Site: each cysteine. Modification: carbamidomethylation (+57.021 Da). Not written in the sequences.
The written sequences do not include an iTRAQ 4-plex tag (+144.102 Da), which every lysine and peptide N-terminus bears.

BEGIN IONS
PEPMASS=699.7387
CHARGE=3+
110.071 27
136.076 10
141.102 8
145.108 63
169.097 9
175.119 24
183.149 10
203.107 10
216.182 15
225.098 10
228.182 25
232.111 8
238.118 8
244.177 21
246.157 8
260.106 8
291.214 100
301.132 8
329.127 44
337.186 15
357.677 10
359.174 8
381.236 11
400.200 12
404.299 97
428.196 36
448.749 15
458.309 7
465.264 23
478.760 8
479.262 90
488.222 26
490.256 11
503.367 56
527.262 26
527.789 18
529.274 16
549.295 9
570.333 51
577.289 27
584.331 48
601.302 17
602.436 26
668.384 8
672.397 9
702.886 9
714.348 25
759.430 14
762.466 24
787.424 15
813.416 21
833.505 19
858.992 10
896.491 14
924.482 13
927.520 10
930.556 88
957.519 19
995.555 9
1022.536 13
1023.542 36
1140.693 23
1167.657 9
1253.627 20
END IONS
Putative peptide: VHSCGKPIPACVVLK (prob. 99%)
PTMs: only the fixed ones; Molecular formula: C85[13C]9H161N24[15N]3O22S2; Monoisotopic mass: 2096.1964 Da; Precursor mass error: -1.0 ppm; Stretches of unproven order: S3-K6
Identified fragments: 291.214 y1, 404.299 y2, 503.367 y3, 602.436 y4, 762.466 y5, 833.505 y6, 930.556 y7, 1140.693 y9, 858.992 y13^2, 927.520 y14^2, 244.177 b1, 381.236 b2, 957.519 b6, 479.262 b6^2, 527.789 b7^2, 1167.657 b8, 584.331 b8^2, 216.182 a1, 141.102 internal PA-CO, 169.097 internal PA, 225.098 internal HS, 232.111 internal CV-CO, 260.106 internal CV, 329.127 internal PAC, 359.174 internal CVV, 428.196 internal PACV, 490.256 internal CGK, 527.262 internal PACVV, 577.289 internal SCGK, 110.071 imm H, 145.108 tag ion

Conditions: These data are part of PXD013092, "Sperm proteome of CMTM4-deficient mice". The specimen is from Mus musculus. Experimental condition: material: sperm; itraq mix: Cmtm4 knockout and wild type. Digestion was done with trypsin. Spectra were acquired on Q Exactive.